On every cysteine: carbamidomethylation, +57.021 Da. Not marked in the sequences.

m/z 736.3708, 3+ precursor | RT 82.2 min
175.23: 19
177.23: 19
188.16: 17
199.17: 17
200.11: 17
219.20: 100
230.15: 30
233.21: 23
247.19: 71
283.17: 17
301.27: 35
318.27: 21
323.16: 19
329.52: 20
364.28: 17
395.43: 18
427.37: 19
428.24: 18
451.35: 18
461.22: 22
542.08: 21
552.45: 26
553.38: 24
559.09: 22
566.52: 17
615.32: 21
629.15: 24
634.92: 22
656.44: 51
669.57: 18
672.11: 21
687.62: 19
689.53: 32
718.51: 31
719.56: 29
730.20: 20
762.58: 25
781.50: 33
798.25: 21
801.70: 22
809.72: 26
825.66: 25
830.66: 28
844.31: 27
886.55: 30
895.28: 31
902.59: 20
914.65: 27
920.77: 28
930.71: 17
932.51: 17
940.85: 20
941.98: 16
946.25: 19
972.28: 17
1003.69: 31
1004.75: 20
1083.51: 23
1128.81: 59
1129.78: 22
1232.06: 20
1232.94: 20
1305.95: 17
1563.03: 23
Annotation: 552.45 y4; 689.53 y5 +H; 1003.69 y8 +SNI; 559.09 y9++ +I; 781.50 y13++; 895.28 y15++ +QV; 687.62 y18+++ +VAT; 247.19 b2 +FV; 318.27 b3 +A; 972.28 y17-H2O++; 219.20 a2; 1004.75 y8 M+1
Call: FVATQVSDQDISNIHEYLK, probability 99%
Mods: none; Chemical formula: C98H151N25O33; Mass error: -0.0 ppm; Explained intensity: 26%; Backbone bonds with an ion: 9 of 18; Protein: C-type cytochrome, putative (DR_2095, Q9RSM9); Residues: 190-208; Protein's organism: Deinococcus radiodurans; Neutral mass: 2206.091 Da

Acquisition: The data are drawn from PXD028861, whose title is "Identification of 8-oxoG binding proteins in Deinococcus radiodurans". The sample was taken from Deinococcus radiodurans R1 = ATCC 13939 = DSM 20539. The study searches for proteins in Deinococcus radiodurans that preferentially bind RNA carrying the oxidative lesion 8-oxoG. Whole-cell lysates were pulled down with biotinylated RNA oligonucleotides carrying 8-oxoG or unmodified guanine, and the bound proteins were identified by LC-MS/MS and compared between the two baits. Sample conditions: strain: R1 (ATCC 13939); material: whole-cell lysate; genotype: wild type; treatment: 8-oxoG-modified RNA bait; medium: TGY; time: harvested at OD600 0.8; extract: RNA affinity pull-down eluate. Proteins were subjected to digestion with trypsin. Fragment ions were generated by HCD. Fragments were measured at unit resolution, so match them within 0.5 m/z.